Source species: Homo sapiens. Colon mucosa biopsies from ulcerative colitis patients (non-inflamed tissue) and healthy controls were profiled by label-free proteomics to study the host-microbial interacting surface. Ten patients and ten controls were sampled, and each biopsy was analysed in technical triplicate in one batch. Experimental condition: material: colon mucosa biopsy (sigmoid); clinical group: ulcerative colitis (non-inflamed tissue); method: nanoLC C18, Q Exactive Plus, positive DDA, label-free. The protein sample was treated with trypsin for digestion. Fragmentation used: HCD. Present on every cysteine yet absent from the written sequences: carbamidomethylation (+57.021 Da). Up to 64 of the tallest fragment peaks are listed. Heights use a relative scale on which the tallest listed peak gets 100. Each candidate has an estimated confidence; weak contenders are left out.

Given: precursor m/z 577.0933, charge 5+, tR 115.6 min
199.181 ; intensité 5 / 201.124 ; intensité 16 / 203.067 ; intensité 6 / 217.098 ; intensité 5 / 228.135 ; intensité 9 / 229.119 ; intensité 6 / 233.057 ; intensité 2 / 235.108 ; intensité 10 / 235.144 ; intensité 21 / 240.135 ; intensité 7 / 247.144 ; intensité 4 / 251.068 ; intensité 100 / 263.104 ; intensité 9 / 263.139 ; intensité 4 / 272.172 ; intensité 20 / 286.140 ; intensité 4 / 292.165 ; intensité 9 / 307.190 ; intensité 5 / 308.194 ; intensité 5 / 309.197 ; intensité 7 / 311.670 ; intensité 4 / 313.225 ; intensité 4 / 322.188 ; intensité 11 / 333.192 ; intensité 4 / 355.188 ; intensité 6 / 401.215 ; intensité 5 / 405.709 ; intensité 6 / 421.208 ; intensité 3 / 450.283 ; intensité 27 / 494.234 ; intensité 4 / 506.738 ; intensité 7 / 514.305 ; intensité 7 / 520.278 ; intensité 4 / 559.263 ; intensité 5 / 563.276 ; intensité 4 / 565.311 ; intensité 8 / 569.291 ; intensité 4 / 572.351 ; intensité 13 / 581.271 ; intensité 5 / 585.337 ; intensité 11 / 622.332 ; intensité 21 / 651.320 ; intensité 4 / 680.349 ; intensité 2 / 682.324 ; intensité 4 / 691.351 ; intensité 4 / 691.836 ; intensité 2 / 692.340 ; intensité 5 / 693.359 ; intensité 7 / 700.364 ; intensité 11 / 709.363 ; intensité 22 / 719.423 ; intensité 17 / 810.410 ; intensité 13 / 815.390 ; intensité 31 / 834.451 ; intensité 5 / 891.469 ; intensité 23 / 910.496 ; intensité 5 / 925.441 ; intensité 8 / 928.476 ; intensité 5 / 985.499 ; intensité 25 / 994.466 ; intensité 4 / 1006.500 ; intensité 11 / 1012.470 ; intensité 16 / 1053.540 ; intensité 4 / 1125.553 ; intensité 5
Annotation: [(450.283, "y3"), (709.363, "y6"), (622.332, "y5"), (235.144, "a2"), (1012.470, "y9"), (810.410, "y7"), (565.311, "y4"), (925.441, "y8"), (506.738, "y9²⁺"), (405.709, "y7²⁺"), (355.188, "y6²⁺"), (1125.553, "y10"), (692.340, "y6-NH3"), (563.276, "y10²⁺"), (691.351, "b17³⁺"), (311.670, "y5²⁺"), (651.320, "b5"), (263.139, "b2"), (994.466, "y9-H2O"), (520.278, "b4"), (421.208, "internal YKE"), (691.836, "b11-H2O²⁺")]
Best match: VYKEMYKTDLEKDIISDTSGDFRK - 90%
Formula: C127H201N31O43S | Theoretical neutral mass: 2880.4215 Da | Matched intensity: 31% | Measured neutral mass: 2880.430 Da | Residues the ladder does not order: V1-Y2, K3-E4, Y6-I14, F22-K24